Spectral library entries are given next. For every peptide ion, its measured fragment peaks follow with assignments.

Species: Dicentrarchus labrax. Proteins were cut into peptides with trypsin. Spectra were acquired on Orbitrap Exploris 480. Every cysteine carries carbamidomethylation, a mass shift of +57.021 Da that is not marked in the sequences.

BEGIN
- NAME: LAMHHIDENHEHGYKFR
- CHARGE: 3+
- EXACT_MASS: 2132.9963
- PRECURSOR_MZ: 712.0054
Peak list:
120.080[10] "imm(F)"
129.102[46]
130.086[13]
147.113[27]
175.119[22] "y1"
204.134[38]
244.165[45]
268.141[11]
269.103[9]
291.166[43]
357.173[30]
397.185[10]
401.213[9]
402.196[16]
404.217[12] "y6^2"
415.192[23]
419.222[21]
425.231[11] "a4"
453.231[12] "b4"
470.262[12]
512.210[100]
526.266[8]
537.261[7] "y8^2"
548.260[9]
561.266[9]
585.766[8] "y9-NH3^2"
590.281[7] "b5"
606.953[16] "y14^3"
607.610[9]
664.789[8]
670.370[18] "y5"
674.306[11]
695.335[17]
696.308[23]
703.281[17]
703.789[32]
705.985[9]
706.332[15] "precursor-NH3^3"
716.324[11] "y11^2"
716.814[8]
729.260[15]
772.869[17] "y12^2"
807.426[27] "y6"
832.879[10] "y13-NH3^2"
841.397[44] "y13^2"
848.322[8]
851.407[9]
876.332[24]
877.347[9]
910.426[11]
912.389[70]
914.379[8]
936.465[12] "y7"
937.453[8]
977.363[8]
981.397[7]
1005.374[42]
1027.401[9]
1061.469[7] "b9"
1105.423[7]
1133.430[29]
1220.473[16]
1277.478[15]
1295.488[11]
END
Confidence: 0.99

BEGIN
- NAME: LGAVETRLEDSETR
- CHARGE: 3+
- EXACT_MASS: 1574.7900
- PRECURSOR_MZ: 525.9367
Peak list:
120.081[3]
129.066[3] "internal GA"
129.102[12]
130.086[2]
136.075[20]
141.102[2]
143.118[12] "a2"
147.113[6]
158.092[2] "y1-NH3"
169.098[2]
171.112[26] "b2"
175.072[2]
175.118[11] "y1"
183.150[3]
197.128[3]
210.026[2]
242.150[11] "b3"
265.119[2]
276.166[16] "y2"
299.136[5]
313.224[3]
327.133[2]
404.247[2]
445.684[2]
477.695[2]
486.701[2]
492.242[14] "y4"
496.297[2]
501.586[3]
516.773[2]
535.297[2]
538.260[4]
543.248[3]
553.774[17] "y9^2"
602.315[3]
607.269[4] "y5"
609.292[4] "y10-H2O^2"
612.299[4]
618.296[29] "y10^2"
639.307[3]
646.807[3]
658.854[4]
667.830[22] "y11^2"
694.348[2] "y12-H2O^2"
703.348[29] "y12^2"
714.867[2]
722.859[3] "y13-H2O^2"
723.374[3]
725.387[5]
731.859[100] "y13^2"
744.356[2]
751.396[2]
751.899[3]
752.391[3]
757.385[3]
843.425[2]
849.393[3] "y7"
886.419[2]
888.436[2]
914.463[2]
971.477[6]
1059.491[2]
1089.515[2] "y9-NH3"
1187.555[5]
END
Confidence: 0.99

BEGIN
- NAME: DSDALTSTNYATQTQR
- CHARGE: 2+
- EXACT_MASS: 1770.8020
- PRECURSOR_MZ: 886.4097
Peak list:
126.055[5]
129.103[6]
136.076[5] "imm(Y)"
138.055[16]
168.066[7]
175.072[4] "a2"
175.119[15] "y1"
178.053[24]
185.056[4] "b2-H2O"
203.065[10] "b2"
204.087[9]
215.139[6] "internal LT"
218.151[4]
244.166[5]
274.101[12] "internal SDA"
300.083[17] "b3-H2O"
300.156[5] "internal DAL"
303.179[6] "y2"
318.093[58] "b3"
361.139[5]
366.140[4]
371.121[10] "b4-H2O"
386.157[5]
387.197[5] "y3-NH3"
389.130[64] "b4"
404.226[16] "y3"
456.213[5]
472.167[5]
474.223[9] "a5"
484.198[4] "b5-H2O"
502.212[15] "b5"
532.283[12] "y4"
567.244[6]
585.248[5] "b6-H2O"
603.267[7] "b6"
608.269[5]
628.309[7]
633.334[26] "y5"
704.368[33] "y6"
759.410[4]
867.433[25] "y7"
870.462[5]
877.397[5] "precursor-H2O^2"
877.883[10]
878.907[5]
891.459[14]
981.478[32] "y8"
983.497[6]
1082.523[34] "y9"
1130.392[4]
1133.552[7]
1151.532[6] "y10-H2O"
1152.557[6]
1169.554[70] "y10"
1171.569[11]
1226.589[6]
1234.596[5]
1252.597[6] "y11-H2O"
1253.601[9] "y11-H2O isotope"
1254.565[5]
1270.601[100] "y11"
1270.977[5]
1273.633[7]
1383.689[20] "y12"
END
Confidence: 0.99